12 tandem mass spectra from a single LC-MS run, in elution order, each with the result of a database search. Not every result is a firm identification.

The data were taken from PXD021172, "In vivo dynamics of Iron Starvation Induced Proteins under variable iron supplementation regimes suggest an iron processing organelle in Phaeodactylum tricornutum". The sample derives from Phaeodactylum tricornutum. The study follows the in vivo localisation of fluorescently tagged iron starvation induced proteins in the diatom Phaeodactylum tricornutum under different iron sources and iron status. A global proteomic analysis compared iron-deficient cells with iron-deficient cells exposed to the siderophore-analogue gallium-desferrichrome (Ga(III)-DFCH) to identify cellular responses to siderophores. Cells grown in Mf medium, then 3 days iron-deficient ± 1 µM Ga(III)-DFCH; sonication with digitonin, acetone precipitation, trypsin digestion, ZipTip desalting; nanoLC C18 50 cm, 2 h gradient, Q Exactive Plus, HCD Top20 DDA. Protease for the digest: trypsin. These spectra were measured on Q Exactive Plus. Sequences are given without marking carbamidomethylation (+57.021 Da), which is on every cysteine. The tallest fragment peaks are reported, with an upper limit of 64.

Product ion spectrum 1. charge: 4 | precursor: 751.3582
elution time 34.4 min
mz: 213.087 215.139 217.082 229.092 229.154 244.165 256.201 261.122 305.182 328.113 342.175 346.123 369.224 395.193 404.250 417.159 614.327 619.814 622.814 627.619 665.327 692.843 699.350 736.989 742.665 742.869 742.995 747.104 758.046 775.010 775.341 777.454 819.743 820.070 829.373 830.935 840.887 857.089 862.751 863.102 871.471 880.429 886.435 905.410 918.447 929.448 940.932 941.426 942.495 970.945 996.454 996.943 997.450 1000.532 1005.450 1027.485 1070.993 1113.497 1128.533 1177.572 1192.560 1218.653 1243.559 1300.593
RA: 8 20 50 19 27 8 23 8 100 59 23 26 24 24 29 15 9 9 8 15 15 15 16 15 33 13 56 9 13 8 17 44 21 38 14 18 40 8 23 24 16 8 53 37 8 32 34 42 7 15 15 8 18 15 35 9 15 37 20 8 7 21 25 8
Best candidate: DTEAEGKGYFEDRRPSSNADPYIVTGK (confidence 0.90)
Formula: C129H196N36O47
Species: Phaeodactylum tricornutum
What each peak is: int(DP) (213.087) | b2 (217.082) | int(PY) (261.122) | y3 (305.182) | b3-H2O (328.113) | b3 (346.123) | y4 (404.250) | b4 (417.159) | b20+++ (742.665) | b20+++ M+1 (742.995) | p-NH3++++ (747.104) | y20+++ (758.046) | b21+++ (775.010) | b21+++ M+1 (775.341) | y7 (777.454) | y22+++ (819.743) | y22+++ M+1 (820.070) | b22+++ (829.373) | y15++ (830.935) | y23+++ (862.751) | y24+++ (886.435) | y25+++ (929.448) | b20++ (1113.497) | b22++ (1243.559)

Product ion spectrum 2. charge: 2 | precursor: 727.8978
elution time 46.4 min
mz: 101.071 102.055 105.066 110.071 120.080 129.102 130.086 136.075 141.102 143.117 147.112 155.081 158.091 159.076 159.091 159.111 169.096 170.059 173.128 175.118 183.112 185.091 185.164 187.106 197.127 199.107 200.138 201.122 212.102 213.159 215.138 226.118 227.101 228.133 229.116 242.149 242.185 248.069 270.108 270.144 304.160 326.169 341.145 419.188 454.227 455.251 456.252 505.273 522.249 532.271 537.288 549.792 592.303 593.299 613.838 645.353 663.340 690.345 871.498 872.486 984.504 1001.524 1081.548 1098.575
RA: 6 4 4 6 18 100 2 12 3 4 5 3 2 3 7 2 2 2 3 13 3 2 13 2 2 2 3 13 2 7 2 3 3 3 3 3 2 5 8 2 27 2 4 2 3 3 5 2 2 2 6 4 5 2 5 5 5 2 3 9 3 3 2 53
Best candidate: DLKPENILIDER (confidence 0.99)
Formula: C63H107N17O22
Species: Phaeodactylum tricornutum
What each peak is: imm E (102.055) | y1-NH3 (158.091) | y1 (175.118) | a2 (201.122) | b2 (229.116) | y2 (304.160) | int(PEN) (341.145) | y3 (419.188) | int(PENI) (454.227) | y4 (532.271) | y9++ (549.792) | y10++ (613.838) | y5 (645.353) | y7 (872.486) | y8-NH3 (984.504) | y8 (1001.524) | y9-NH3 (1081.548) | y9 (1098.575)

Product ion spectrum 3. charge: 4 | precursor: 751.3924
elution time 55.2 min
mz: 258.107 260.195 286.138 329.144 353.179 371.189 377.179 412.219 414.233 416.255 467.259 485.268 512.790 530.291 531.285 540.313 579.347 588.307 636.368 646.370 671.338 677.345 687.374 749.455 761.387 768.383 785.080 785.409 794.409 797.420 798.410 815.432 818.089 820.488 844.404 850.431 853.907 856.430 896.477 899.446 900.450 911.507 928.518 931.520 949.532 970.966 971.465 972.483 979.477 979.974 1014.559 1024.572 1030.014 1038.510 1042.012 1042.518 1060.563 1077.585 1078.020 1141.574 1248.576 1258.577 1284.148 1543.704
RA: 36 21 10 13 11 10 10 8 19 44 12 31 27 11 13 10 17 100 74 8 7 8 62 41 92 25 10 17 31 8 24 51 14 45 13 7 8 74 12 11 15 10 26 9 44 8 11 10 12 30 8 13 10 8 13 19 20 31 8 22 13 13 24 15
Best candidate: EQIEKYDQDVKVDNIGTVLQVGDGIAR (confidence 0.90)
Formula: C129H212N36O46
Species: Phaeodactylum tricornutum
What each peak is: b2 (258.107) | int(VDN) (329.144) | b3-H2O (353.179) | b3 (371.189) | y4 (416.255) | y5 (531.285) | y6 (588.307) | y7 (687.374) | y8-H2O (797.420) | y8-NH3 (798.410) | y8 (815.432) | y9 (928.518) | b17-H2O++ (979.477) | b10 (1248.576)
Further peaks fit a co-eluting peptide: LGDKAPADKKPVAFVFHGGSGSDVADIQEAIGYGVIK, charge 5, m/z 752.20; its peaks: y2 (260.195) | b3 (286.138) | b4 (414.233) | b5 (485.268) | y5 (579.347) | y6 (636.368) | y7 (749.455) | b8 (768.383) | y8 (820.488) | b9 (896.477) | y9 (949.532) | b10 (1024.572) | y10 (1077.585)

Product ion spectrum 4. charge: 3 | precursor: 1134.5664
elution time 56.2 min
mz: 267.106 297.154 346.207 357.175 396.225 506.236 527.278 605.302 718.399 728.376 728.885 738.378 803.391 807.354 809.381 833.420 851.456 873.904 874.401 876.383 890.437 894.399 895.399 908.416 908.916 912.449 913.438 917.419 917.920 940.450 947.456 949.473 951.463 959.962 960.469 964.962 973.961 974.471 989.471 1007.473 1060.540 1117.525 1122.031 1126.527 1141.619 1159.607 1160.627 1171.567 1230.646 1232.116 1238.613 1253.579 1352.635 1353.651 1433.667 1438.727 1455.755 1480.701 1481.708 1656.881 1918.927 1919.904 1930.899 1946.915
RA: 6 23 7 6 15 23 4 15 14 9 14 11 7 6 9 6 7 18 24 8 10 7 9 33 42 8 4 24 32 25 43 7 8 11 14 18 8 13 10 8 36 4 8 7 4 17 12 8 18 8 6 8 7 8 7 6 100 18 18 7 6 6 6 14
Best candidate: AIVDAGFEHPSEVQHESIPQAVLGGDIVCQAK (confidence 0.99)
Formula: C148H233N41O49S
Species: Phaeodactylum tricornutum
What each peak is: int(EH) (267.106) | int(PQA) (297.154) | y3 (346.207) | int(EVQ) (357.175) | int(PQAV) (396.225) | y4 (506.236) | b6 (527.278) | y5 (605.302) | y14++ (728.376) | b8 (803.391) | b15++ (809.381) | y7 (833.420) | b16++ (873.904) | b16++ M+1 (874.401) | y8 (890.437) | b17-H2O++ (908.416) | b17-NH3++ (908.916) | a9 (912.449) | b17++ (917.419) | b17++ M+1 (917.920) | b9 (940.450) | y9 (947.456) | b18-H2O++ (964.962) | b18++ (973.961) | b18++ M+1 (974.471) | y10 (1060.540) | b21++ (1122.031) | y11 (1159.607) | b22++ (1171.567) | y12 (1230.646) | b12 (1253.579) | b13 (1352.635) | y14-NH3 (1438.727) | y14 (1455.755) | b14 (1480.701) | b14 M+1 (1481.708) | a18 (1918.927) | b18 (1946.915)

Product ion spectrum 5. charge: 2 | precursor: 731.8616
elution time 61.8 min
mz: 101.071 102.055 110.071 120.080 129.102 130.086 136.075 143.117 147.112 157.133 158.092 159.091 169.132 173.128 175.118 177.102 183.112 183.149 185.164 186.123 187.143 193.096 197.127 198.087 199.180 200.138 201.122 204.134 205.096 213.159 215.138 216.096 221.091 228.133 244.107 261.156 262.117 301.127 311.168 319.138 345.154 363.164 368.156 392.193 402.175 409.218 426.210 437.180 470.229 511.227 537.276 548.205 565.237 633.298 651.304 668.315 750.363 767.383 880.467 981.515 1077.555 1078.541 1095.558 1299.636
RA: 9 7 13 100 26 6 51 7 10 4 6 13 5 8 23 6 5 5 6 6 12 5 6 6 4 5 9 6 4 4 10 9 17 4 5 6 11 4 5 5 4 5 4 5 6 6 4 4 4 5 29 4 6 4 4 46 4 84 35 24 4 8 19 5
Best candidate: YGFNTIVMGASFR (confidence 0.99)
Formula: C67H99N17O18S
Species: Phaeodactylum tricornutum
What each peak is: imm F (120.080) | imm Y (136.075) | y1-NH3 (158.092) | y1 (175.118) | int(GF-CO) (177.102) | int(IV-CO) (185.164) | int(TI-CO) (187.143) | a2 (193.096) | int(TI-H2O) (197.127) | int(NT-H2O) (198.087) | int(GF) (205.096) | int(IV) (213.159) | int(TI) (215.138) | int(NT) (216.096) | b2 (221.091) | int(FN) (262.117) | int(GFN) (319.138) | int(FNT-H2O) (345.154) | int(FNT) (363.164) | b3 (368.156) | y3-NH3 (392.193) | y3 (409.218) | y5 (537.276) | b5-H2O (565.237) | y6 (668.315) | y7-NH3 (750.363) | y7 (767.383) | y8 (880.467) | y9 (981.515) | y10-H2O (1077.555) | y10 (1095.558) | y12 (1299.636)

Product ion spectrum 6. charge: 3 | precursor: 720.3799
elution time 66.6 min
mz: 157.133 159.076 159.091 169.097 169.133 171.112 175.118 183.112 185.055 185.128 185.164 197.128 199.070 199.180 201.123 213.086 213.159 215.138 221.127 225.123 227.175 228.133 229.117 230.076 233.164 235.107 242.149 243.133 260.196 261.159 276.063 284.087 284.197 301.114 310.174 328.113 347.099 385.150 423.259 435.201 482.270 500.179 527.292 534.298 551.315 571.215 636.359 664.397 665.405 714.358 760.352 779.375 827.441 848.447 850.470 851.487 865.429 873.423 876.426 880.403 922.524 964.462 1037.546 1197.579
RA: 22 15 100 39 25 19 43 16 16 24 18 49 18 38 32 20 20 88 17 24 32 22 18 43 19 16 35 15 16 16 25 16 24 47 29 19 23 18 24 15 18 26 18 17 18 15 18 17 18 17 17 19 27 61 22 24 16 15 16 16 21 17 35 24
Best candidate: ILCGQIAALAGQDPDTFLQK (confidence 0.60)
What each peak is: a2 (199.180) | b2 (227.175) | y5-NH3++ (310.174) | y5 (636.359) | b8 (827.441) | y7 (848.447) | b9-H2O (922.524)

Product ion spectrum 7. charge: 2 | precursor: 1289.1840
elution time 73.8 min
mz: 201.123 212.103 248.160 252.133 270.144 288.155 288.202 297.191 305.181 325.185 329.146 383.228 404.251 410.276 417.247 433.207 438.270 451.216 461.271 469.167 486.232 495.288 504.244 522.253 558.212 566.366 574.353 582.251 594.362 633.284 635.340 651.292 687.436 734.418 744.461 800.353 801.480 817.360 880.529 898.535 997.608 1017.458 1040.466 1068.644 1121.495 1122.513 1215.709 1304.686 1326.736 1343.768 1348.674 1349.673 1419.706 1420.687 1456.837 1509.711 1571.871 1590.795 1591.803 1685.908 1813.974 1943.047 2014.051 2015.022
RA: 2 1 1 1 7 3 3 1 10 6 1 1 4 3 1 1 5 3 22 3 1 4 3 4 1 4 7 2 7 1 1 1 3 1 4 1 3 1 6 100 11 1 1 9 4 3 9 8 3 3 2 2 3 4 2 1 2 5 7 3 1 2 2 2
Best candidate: ISSLYAEQNDLQFAVPGGLIGVGTK (confidence 0.99)
Formula: C116H185N29O37
Species: Phaeodactylum tricornutum
What each peak is: b2 (201.123) | int(PGG) (212.103) | y2 (248.160) | b3-H2O (270.144) | b3 (288.155) | y3 (305.181) | int(AVPG) (325.185) | int(AEQ) (329.146) | b4-H2O (383.228) | y4 (404.251) | int(PGGLI) (438.270) | int(SSLY) (451.216) | y5 (461.271) | int(PGGLIG) (495.288) | int(DLQF) (504.244) | y6 (574.353) | b6 (635.340) | y7 (687.436) | y8 (744.461) | y9 (801.480) | y10-H2O (880.529) | y10 (898.535) | y11 (997.608) | y12 (1068.644) | b10 (1121.495) | y13 (1215.709) | y14-NH3 (1326.736) | y14 (1343.768) | y15 (1456.837) | b13 (1509.711) | y16 (1571.871) | y17 (1685.908) | y18 (1813.974) | y19 (1943.047) | y20 (2014.051)

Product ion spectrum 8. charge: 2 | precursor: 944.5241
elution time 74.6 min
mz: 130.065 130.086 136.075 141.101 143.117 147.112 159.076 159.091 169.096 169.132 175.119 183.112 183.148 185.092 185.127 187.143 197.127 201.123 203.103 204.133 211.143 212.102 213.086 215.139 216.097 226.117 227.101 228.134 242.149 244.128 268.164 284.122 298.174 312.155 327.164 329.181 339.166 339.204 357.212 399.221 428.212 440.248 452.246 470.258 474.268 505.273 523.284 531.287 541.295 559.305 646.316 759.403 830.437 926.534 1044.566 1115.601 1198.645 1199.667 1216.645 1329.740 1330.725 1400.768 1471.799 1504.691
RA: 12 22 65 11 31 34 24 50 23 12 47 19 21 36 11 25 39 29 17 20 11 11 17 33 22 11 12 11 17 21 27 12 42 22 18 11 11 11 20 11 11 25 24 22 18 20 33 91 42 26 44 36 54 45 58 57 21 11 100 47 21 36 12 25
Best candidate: TTLTAAITATLALDGGAQAK (confidence 0.99)
Formula: C81H142N22O29
Species: Phaeodactylum tricornutum
What each peak is: y1-NH3 (130.086) | y1 (147.112) | b2-H2O (185.092) | int(AI) (185.127) | int(TL-CO) (187.143) | int(TL-H2O) (197.127) | y2-NH3 (201.123) | b2 (203.103) | int(TL) (215.139) | int(TAA-H2O) (226.117) | int(TAA) (244.128) | b3-H2O (298.174) | y3-NH3 (329.181) | int(LTAA) (357.212) | b4-H2O (399.221) | b5-H2O (470.258) | y5 (474.268) | y6 (531.287) | b6-H2O (541.295) | b6 (559.305) | y7 (646.316) | y8 (759.403) | y9 (830.437) | y11 (1044.566) | y12 (1115.601) | y13-H2O (1198.645) | y13 (1216.645) | y14 (1329.740) | y15 (1400.768) | b16 (1471.799)

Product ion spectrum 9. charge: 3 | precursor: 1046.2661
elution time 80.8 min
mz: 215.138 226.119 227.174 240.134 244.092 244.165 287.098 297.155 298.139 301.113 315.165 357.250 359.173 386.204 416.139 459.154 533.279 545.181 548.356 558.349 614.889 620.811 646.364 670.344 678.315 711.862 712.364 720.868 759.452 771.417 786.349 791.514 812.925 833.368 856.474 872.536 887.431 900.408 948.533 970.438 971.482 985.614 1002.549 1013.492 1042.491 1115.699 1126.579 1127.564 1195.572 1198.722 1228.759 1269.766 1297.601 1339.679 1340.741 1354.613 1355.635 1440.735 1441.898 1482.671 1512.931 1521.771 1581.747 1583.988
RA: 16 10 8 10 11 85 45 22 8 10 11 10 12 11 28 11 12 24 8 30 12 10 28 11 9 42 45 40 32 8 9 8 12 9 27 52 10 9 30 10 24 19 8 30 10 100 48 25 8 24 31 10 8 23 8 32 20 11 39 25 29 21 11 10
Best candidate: NDEELNKLLGNVTIAAGGVLPNIHAILLPK (confidence 0.85)
Formula: C141H238N38O42
Species: Phaeodactylum tricornutum
What each peak is: int(TI) (215.138) | int(LL) (227.174) | y2 (244.165) | int(NVT-H2O) (297.155) | int(NVT) (315.165) | y3 (357.250) | int(PNIHA) (533.279) | y10++ (558.349) | y11++ (614.889) | b11++ (620.811) | int(PNIHAI) (646.364) | b12++ (670.344) | b13-H2O++ (711.862) | b13-NH3++ (712.364) | b13++ (720.868) | y7 (791.514) | b15++ (812.925) | b20-H2O++ (1002.549) | y10 (1115.699) | b10 (1126.579) | y11 (1228.759) | b12 (1339.679) | b13 (1440.735) | y14 (1441.898) | y15 (1512.931) | y16 (1583.988)

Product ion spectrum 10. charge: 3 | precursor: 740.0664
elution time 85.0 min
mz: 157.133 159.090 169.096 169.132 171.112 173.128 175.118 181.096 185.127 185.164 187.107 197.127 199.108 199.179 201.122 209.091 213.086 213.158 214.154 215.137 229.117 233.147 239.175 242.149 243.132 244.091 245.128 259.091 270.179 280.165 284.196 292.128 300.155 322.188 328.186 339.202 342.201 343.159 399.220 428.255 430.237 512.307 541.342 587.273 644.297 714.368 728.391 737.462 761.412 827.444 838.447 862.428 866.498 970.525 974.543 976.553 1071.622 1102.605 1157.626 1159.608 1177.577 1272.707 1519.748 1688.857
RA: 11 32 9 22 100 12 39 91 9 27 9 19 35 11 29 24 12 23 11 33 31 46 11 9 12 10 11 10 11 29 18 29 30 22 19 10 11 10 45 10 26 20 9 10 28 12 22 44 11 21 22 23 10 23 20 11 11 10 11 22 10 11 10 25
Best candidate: VALDLSDLKGFLGTEEPTVIT (confidence 0.90)
Formula: C100H164N22O34
Species: Phaeodactylum tricornutum
What each peak is: b2 (171.112) | y2-H2O (215.137) | y2 (233.147) | b3 (284.196) | int(ALD) (300.155) | int(LDL) (342.201) | b4 (399.220) | b5 (512.307) | b7 (714.368) | b8 (827.444) | b12 (1272.707) | b16 (1688.857)

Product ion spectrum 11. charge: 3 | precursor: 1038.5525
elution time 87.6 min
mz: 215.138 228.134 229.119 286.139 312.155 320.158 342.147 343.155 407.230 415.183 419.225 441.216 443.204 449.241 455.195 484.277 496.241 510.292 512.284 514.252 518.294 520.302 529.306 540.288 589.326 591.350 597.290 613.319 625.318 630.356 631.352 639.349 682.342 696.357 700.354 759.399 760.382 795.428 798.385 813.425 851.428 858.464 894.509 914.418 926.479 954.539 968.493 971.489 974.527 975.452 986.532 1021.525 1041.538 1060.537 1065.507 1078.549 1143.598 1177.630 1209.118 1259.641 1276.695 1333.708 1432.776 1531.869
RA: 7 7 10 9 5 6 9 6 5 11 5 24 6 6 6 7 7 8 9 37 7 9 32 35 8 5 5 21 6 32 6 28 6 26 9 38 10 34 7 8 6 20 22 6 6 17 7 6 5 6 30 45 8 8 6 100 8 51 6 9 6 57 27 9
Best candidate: EVVDAVSIVETPPM[+15.9949]VVVGVVGYVETPSGLR (confidence 0.99)
Formula: C139H229N33O45S
Species: Phaeodactylum tricornutum
What each peak is: b2 (229.119) | int(VDA) (286.139) | int(VGY) (320.158) | int(PPM[+15.9949]) (342.147) | int(ETPS) (415.183) | int(VVGY) (419.225) | int(PPM[+15.9949]V) (441.216) | b5-H2O (496.241) | y5-NH3 (512.284) | b5 (514.252) | y5 (529.306) | int(PPM[+15.9949]VV) (540.288) | y11++ (589.326) | b6 (613.319) | y6 (630.356) | int(PPM[+15.9949]VVV) (639.349) | b7-H2O (682.342) | b7 (700.354) | y7 (759.399) | b8-H2O (795.428) | b8 (813.425) | y8 (858.464) | b9-H2O (894.509) | y19-CH4SO++ (954.539) | y19++ (986.532) | y9 (1021.525) | b10 (1041.538) | y10-H2O (1060.537) | y10 (1078.549) | y11 (1177.630) | y12-NH3 (1259.641) | y12 (1276.695) | y13 (1333.708) | y14 (1432.776) | y15 (1531.869)

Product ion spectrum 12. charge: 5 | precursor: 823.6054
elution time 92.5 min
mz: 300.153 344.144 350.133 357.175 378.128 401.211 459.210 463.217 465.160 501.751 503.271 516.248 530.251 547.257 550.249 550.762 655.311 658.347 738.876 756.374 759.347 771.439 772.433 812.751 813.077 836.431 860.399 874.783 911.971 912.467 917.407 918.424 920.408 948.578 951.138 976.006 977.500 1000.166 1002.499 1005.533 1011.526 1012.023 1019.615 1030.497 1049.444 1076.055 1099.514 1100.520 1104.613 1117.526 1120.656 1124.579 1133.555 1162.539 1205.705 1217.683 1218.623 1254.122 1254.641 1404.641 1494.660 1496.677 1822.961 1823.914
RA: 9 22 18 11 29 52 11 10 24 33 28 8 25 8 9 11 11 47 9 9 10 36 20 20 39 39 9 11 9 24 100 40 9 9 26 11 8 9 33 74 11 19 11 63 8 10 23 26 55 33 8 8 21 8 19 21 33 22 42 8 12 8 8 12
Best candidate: FDQRPDTGISFDDIAGIDEAKAEFEEIVSFLKEPER (confidence 0.99)
Formula: C183H277N45O63
Species: Phaeodactylum tricornutum
What each peak is: int(DIA) (300.153) | int(DDI) (344.144) | int(SFD) (350.133) | int(DIAG) (357.175) | int(FDD) (378.128) | y3 (401.211) | b8++ (459.210) | int(ISFD) (463.217) | int(SFDD) (465.160) | y8++ (503.271) | y4 (530.251) | b4 (547.257) | b10-NH3++ (550.762) | y5 (658.347) | b6 (759.347) | y6 (771.439) | y21+++ (812.751) | y22+++ (836.431) | b7 (860.399) | y15++ (911.971) | y24+++ (912.467) | b8 (917.407) | y16++ (976.006) | a9 (1002.499) | y8 (1005.533) | y17++ (1011.526) | y17++ M+1 (1012.023) | b9 (1030.497) | y18++ (1076.055) | b10-H2O (1099.514) | b10-NH3 (1100.520) | y9 (1104.613) | b10 (1117.526) | y19-H2O++ (1124.579) | y19++ (1133.555) | y10 (1217.683) | y21++ (1218.623) | y22++ (1254.122) | b13 (1494.660) | b27-H2O++ (1496.677)